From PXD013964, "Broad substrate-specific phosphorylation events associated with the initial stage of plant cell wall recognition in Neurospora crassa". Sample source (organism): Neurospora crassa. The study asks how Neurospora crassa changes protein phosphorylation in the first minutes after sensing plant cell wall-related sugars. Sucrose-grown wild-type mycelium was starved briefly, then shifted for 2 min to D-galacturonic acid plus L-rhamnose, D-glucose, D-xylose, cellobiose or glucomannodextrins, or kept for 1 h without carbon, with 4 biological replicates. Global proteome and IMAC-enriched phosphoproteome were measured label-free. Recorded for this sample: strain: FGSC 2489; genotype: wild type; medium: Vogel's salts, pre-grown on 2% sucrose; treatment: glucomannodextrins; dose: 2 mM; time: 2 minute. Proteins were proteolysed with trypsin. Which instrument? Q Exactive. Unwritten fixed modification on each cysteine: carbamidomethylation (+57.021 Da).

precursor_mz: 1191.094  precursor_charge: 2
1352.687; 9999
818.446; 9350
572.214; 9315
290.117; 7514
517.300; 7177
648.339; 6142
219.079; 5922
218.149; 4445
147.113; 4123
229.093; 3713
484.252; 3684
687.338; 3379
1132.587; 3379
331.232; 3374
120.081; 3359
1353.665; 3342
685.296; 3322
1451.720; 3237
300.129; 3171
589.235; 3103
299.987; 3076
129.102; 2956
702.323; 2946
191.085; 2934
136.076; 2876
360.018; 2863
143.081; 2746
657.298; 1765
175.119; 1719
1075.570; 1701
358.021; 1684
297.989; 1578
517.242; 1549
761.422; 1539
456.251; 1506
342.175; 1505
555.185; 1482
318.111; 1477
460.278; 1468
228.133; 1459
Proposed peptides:
1. SMAANNIDLVYGGGTVGLMGEIAK | firm
Intensity explained: 76%
Cleavages seen: 15 of 23
From protein: Lysine decarboxylase-like protein (NCU06711, Q1K6Y0)
Location: 42-65
Species: Neurospora crassa
Stretches of unproven order: S1-M2, A4-N6, D8-V10, Y11-G12, G14-V16
Assigned peaks:
1352.687; 9999 y14
818.446; 9350 y8
572.214; 9315 b6-NH3
290.117; 7514 b3
517.300; 7177 y5
648.339; 6142 y6
219.079; 5922 b2
218.149; 4445 y2
147.113; 4123 y1
229.093; 3713 int. NN
484.252; 3684 unknown
687.338; 3379 unknown
1132.587; 3379 y12
331.232; 3374 y3
120.081; 3359 unknown
1353.665; 3342 unknown
685.296; 3322 b7-NH3
1451.720; 3237 unknown
300.129; 3171 int. ANN
589.235; 3103 b6
299.987; 3076 unknown
129.102; 2956 y1-H2O
702.323; 2946 b7
191.085; 2934 a2
136.076; 2876 Imm-Y
360.018; 2863 unknown
143.081; 2746 int. AA
657.298; 1765 unknown
175.119; 1719 unknown
1075.570; 1701 y11
358.021; 1684 unknown
297.989; 1578 unknown
517.242; 1549 unknown
761.422; 1539 y7
456.251; 1506 unknown
342.175; 1505 int. NNI
555.185; 1482 unknown
318.111; 1477 int. MGE
460.278; 1468 y4
228.133; 1459 int. NI